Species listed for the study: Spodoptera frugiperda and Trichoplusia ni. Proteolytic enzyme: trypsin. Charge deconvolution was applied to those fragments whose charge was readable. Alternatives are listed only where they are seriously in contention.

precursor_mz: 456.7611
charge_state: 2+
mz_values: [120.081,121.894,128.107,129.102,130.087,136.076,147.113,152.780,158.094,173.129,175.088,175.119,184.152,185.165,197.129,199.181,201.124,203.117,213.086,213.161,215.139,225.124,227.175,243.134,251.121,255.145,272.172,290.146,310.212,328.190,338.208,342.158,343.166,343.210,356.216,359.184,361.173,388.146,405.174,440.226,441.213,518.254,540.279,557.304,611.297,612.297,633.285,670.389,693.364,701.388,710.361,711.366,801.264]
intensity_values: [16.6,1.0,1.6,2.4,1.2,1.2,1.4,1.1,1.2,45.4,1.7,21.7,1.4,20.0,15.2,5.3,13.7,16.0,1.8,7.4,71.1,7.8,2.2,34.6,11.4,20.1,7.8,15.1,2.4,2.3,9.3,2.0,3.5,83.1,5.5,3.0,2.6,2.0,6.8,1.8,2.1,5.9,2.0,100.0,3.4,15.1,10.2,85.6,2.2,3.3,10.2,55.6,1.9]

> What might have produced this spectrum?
{"ELLVDAPR": "95%"}

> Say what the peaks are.
mz,ion
158.094,y1-NH3
175.119,y1
185.165,int LV-CO
199.181,int LL-CO
213.161,int LV
215.139,a2
225.124,b2-H2O
227.175,int LL
243.134,b2
255.145,y2-NH3
272.172,y2
328.190,int LVD
338.208,b3-H2O
343.210,y3
356.216,b3
440.226,y4-H2O
441.213,y4-NH3
540.279,y5-NH3
557.304,y5
670.389,y6

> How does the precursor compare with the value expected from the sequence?
From the calculated m/z, 456.7611, an error of 0.0 ppm follows.

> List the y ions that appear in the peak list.
y1, y2, y3, y5 and y6.

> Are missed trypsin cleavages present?
Count: 0.